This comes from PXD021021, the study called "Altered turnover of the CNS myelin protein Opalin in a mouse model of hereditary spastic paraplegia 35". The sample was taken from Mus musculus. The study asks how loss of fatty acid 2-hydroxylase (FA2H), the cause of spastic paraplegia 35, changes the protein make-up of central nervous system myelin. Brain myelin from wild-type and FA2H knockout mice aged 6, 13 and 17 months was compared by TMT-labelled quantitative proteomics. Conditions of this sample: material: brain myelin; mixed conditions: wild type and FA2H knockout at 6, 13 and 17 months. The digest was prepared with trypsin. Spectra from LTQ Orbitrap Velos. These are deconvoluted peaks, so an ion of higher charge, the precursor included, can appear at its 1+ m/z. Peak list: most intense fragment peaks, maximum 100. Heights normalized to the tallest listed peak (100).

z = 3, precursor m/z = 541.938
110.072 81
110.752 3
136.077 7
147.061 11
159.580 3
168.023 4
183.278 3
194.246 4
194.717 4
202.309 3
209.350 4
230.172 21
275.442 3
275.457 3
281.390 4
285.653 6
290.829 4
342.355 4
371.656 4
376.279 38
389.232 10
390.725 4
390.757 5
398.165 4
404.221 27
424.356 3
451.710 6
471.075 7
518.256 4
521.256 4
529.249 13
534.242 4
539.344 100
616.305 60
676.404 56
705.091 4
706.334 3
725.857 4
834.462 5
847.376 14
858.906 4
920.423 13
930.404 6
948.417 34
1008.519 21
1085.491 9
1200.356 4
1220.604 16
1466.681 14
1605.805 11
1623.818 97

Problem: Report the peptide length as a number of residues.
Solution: 9 residues long.

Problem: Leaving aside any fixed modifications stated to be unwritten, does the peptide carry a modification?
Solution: Yes; a TMT 6/10/11-plex tag on the N-terminus, propionamide on C1, deamidation on N3, propionamide on C4 and a TMT 6/10/11-plex tag on K9.

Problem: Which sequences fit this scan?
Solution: [TMT6plex]-C[Propionamide]PN[Deamidated]C[Propionamide]GTHYK[TMT6plex] (prob. 0.98)

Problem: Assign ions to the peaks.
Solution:
539.344 → y2
1623.818 → precursor
110.072 → H immonium
616.305 → b3
676.404 → y3
376.279 → y1
948.417 → b6
404.221 → b1
1008.519 → y6
230.172 → intact tag
1220.604 → y8
847.376 → b5
920.423 → a6
389.232 → y4++
1085.491 → b7
136.077 → Y immonium
930.404 → b6-H2O
834.462 → y5
534.242 → b7-H2O++

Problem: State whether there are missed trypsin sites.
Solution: The peptide contains none.

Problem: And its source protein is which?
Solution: Cytochrome c oxidase subunit 5B, mitochondrial (Cox5b, P19536), residues 112 to 120 (other genes whose proteins hold it: 1).

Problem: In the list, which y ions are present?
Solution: y1, y2, y3, y4, y5, y6 and y8.

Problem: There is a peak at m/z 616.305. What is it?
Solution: The peak at m/z 616.305 is b3: the first 3 residues (CPN), charge 1+.